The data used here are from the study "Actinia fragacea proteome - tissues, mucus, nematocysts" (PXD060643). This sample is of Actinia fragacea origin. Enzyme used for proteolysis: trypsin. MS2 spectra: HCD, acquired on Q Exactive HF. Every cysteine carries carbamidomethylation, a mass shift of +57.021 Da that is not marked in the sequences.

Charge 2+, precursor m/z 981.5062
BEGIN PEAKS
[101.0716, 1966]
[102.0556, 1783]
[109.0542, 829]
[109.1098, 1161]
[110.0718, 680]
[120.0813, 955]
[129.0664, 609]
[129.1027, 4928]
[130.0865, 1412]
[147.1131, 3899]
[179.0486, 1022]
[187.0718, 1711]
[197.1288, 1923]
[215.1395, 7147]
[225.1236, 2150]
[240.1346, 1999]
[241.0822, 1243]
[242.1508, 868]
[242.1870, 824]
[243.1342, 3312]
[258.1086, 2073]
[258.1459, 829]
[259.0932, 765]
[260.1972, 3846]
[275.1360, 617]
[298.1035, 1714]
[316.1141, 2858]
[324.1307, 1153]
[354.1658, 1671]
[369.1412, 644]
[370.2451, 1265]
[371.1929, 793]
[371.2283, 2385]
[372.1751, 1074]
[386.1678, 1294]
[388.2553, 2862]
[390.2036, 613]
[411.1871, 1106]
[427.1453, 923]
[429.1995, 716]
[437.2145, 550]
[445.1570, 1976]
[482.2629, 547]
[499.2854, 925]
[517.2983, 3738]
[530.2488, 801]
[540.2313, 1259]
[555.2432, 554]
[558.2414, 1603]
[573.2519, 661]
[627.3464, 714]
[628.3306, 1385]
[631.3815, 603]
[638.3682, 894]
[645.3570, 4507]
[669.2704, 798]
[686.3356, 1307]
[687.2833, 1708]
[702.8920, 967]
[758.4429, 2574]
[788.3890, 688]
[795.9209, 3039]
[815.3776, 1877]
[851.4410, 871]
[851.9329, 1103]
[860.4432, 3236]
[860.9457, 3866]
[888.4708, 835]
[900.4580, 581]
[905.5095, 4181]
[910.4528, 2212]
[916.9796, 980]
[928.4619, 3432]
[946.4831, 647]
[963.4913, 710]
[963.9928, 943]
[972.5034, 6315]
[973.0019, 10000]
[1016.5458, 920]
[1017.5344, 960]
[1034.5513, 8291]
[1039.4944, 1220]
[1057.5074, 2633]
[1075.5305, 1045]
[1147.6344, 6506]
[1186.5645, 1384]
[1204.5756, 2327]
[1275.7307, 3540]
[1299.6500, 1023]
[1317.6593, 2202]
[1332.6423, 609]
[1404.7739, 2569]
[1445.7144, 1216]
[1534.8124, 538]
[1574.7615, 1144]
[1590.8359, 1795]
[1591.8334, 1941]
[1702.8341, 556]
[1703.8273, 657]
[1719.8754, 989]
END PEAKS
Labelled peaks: y1 = 147.1131, y2 = 260.1972, y3 = 388.2553, y4 = 517.2983, y5 = 645.3570, y6 = 758.4429, y7 = 905.5095, y8 = 1034.5513, y9 = 1147.6344, y10 = 1275.7307, y10++ = 638.3682, y11 = 1404.7739, y11++ = 702.8920, y13 = 1590.8359, y13++ = 795.9209, y14 = 1719.8754, y14++ = 860.4432, y15++ = 916.9796, b2 = 243.1342, b3 = 372.1751, b4 = 429.1995, b5 = 558.2414, b6 = 687.2833, b7 = 815.3776, b8 = 928.4619, b9 = 1057.5074, b10 = 1204.5756, b11 = 1317.6593, b12 = 1445.7144, b13 = 1574.7615, y1-H2O = 129.1027, y1-NH3 = 130.0865, y2-H2O = 242.1870, y3-H2O = 370.2451, y3-NH3 = 371.2283, y4-H2O = 499.2854, y5-H2O = 627.3464, y5-NH3 = 628.3306, y8-H2O = 1016.5458, y8-NH3 = 1017.5344, y14-H2O++ = 851.4410, y14-NH3++ = 851.9329, b2-H2O = 225.1236, b3-H2O = 354.1658, b4-H2O = 411.1871, b5-H2O = 540.2313, b6-H2O = 669.2704, b8-H2O = 910.4528, b9-H2O = 1039.4944, b10-H2O = 1186.5645, b11-H2O = 1299.6500, a1 = 102.0556, a2 = 215.1395, a5 = 530.2488, prec-H2O++ = 972.5034, prec-NH3++ = 973.0019, int. EG = 187.0718, int. EK-H2O = 240.1346, int. EE-H2O = 241.0822, int. IQ = 242.1508, int. QE = 258.1086, int. EK = 258.1459, int. EE = 259.0932, int. EGE-H2O = 298.1035, int. EGE = 316.1141, int. IQE = 371.1929, int. QEQ = 386.1678, int. IEF = 390.2036, int. EGEE = 445.1570, Imm-Q = 101.0716, Imm-F = 120.0813, y14++ 13C = 860.9457, y13 13C = 1591.8334
Best candidate: EIEGEEKIEFIQEQLK, probability 0.99
Mods: none; Formula: C87H140N20O31; Calculated monoisotopic mass: 1960.9993 Da; Precursor error: -0.8 ppm; Matched intensity: 88%; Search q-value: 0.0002; Protein match: Tropomyosin-1-like (LOC116306804, A0A6P8J419); Precursor neutral mass: 1960.998 Da; Residues whose order the peaks leave open: none